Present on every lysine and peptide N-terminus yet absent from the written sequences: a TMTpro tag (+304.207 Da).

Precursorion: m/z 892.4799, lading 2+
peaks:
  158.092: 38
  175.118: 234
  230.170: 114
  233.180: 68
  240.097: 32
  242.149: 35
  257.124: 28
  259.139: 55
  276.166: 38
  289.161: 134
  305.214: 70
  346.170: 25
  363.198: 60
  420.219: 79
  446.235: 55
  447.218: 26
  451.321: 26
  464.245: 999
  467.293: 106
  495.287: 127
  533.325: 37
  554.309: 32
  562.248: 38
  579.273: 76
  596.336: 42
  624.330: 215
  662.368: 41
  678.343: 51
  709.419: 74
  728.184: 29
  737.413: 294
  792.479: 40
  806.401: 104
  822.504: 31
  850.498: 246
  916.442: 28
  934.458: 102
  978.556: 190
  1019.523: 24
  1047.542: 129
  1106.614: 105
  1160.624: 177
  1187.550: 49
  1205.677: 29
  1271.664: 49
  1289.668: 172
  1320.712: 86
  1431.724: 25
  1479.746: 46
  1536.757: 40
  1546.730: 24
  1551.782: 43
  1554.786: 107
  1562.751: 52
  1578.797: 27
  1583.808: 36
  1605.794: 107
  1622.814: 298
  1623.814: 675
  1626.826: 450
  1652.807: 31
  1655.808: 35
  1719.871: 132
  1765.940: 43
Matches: {"W(kyn)ELLQQVDTSTR": "highly likely, 90%"}
Calculated monoisotopic mass: 1782.9437 Da
Precursor error: +0.9 ppm
Backbone bonds with an ion: 11 of 11
From protein: Keratin, type II cytoskeletal 1 (KRT1, P04264)
Protein's organism: Homo sapiens
Measured neutral mass: 1782.945 Da
Explained peaks: y1 = 175.118; y2 = 276.166; y3 = 363.198; y4 = 464.245; y5 = 579.273; y6 = 678.343; y7 = 806.401; y8 = 934.458; y9 = 1047.542; y10 = 1160.624; y11 = 1289.668; b1 = 495.287; b2 = 624.330; b3 = 737.413; b4 = 850.498; b5 = 978.556; b6 = 1106.614; b7 = 1205.677; b8 = 1320.712; y1-NH3 = 158.092; y2-NH3 = 259.139; y3-NH3 = 346.170; y4-H2O = 446.235; y4-NH3 = 447.218; y5-NH3 = 562.248; y8-H2O = 916.442; y11-H2O = 1271.664; a1 = 467.293; a2 = 596.336; a3 = 709.419; a4 = 822.504; int(LQ) = 242.149; int(QQ) = 257.124; whole tag = 305.214

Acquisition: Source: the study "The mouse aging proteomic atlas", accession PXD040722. The sample was taken from Mus musculus. Sample details: strain: C57BL/6J; genotype: wild type; mixed in run: ages 6, 15, 24 and 30 months. The enzyme used for digestion was trypsin. Which instrument? Orbitrap Fusion Lumos.